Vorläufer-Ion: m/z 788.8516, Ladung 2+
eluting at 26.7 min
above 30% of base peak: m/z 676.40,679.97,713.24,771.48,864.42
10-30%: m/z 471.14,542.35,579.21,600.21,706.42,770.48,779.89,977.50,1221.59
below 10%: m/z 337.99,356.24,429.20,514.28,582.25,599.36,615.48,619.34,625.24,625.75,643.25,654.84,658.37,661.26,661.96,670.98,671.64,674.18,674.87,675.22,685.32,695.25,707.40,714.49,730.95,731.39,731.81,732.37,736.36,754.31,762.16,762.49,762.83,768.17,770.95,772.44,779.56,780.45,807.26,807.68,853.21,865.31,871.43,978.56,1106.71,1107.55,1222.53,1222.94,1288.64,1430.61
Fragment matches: 356.24 [b3], 471.14 [b4], 514.28 [y5-H2O], 582.25 [b5-H2O], 600.21 [b5], 619.34 [y6], 679.97 [y13++], 685.32 [a6], 695.25 [b6-H2O], 706.42 [y7], 707.40 [y7 iso1], 713.24 [b6], 770.48 [b7], 779.89 [prec-H2O++], 864.42 [y9], 865.31 [y9 iso1], 871.43 [b8], 977.50 [y10], 978.56 [y10 iso1], 1106.71 [y11], 1107.55 [y11 iso1], 1221.59 [y12], 1222.53 [y12 iso1], 1288.64 [b12], 1430.61 [b14]
First choice: SMHDELGTSSQDAAK 99%
Modifications: none
Elemental formula: C62H101N19O27S
Theoretical neutral mass: 1575.6835 Da
Precursor error: +3.3 ppm
Intensity explained: 58%
Backbone bonds with an ion: 10 of 14
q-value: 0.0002
Precursor neutral mass: 1575.689 Da

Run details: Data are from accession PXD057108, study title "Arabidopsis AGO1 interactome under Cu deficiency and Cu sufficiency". The sample is from Arabidopsis thaliana. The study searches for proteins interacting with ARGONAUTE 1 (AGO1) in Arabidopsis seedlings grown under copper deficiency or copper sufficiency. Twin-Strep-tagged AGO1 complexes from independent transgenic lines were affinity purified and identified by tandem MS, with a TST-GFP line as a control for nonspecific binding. Proteins were cut into peptides with trypsin. Instrument: Orbitrap Fusion, CID. Expect fragment mass errors of up to 0.5 m/z.